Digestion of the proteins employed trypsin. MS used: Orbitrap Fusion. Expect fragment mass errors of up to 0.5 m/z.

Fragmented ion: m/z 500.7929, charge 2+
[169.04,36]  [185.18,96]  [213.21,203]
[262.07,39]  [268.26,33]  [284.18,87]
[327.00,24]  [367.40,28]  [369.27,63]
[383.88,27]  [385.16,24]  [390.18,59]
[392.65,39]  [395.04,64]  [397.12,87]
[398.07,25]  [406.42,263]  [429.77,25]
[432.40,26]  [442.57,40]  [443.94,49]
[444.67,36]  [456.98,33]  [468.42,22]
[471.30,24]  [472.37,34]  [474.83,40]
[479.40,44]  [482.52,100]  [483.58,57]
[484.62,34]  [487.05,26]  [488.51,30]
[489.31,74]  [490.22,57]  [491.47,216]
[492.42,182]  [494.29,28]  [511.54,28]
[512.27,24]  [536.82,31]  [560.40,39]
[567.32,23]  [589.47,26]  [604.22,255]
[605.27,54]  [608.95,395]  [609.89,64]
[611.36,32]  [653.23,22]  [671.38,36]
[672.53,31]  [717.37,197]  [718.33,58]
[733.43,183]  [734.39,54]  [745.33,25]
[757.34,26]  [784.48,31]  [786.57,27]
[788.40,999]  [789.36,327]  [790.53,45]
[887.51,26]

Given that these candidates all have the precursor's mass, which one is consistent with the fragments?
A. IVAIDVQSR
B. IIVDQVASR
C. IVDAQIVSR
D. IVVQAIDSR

Candidate A. Matched ions (b and y): 14 for A, 5 for B, 6 for C and 8 for D.

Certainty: 0.99
Peak assignments:
- 185.18: a2
- 213.21: b2
- 262.07: y2
- 284.18: b3
- 369.27: a4
- 390.18: y3
- 397.12: b4
- 398.07: b4 13C
- 471.30: y4-H2O
- 489.31: y4
- 494.29: b5-H2O
- 512.27: b5
- 604.22: y5
- 605.27: y5 13C
- 611.36: b6
- 717.37: y6
- 718.33: y6 13C
- 788.40: y7
- 789.36: y7 13C
- 887.51: y8